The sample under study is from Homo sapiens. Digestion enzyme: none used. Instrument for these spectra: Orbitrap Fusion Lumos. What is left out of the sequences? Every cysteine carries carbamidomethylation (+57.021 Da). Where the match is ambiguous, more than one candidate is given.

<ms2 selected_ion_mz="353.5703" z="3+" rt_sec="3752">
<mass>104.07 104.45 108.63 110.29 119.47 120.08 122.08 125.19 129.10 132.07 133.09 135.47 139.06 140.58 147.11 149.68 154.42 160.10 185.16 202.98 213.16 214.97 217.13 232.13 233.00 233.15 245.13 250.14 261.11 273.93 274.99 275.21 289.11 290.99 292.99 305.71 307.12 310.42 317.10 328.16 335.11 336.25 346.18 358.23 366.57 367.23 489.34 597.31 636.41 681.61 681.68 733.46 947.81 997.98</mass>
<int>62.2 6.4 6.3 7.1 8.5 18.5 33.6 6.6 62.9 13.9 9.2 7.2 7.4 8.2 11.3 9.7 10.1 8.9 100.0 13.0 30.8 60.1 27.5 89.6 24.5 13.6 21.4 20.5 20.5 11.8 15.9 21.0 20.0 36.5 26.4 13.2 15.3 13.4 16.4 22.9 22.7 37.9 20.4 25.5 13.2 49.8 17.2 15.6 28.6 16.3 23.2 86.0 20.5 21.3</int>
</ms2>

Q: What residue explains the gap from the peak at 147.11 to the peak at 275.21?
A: The spacing of 128.10 matches lysine (K), whose residue mass is 128.09.

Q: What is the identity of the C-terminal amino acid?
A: Lysine, i.e. K.

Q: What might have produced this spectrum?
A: LVIPFTIKK (0.99)

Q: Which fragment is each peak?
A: 185.16 [a2] | 733.46 [y6] | 129.10 [y1-H2O] | 367.23 [y6^2] | 213.16 [b2] | 636.41 [y5] | 358.23 [y6-H2O^2] | 328.16 [internal PFT-H2O] | 275.21 [y2] | 346.18 [internal PFT] | 120.08 [imm. F] | 489.34 [y4] | 147.11 [y1]

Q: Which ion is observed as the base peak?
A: The peak at m/z 185.16 belongs to a2, i.e. the first 2 residues (LV), charge 1+, minus CO.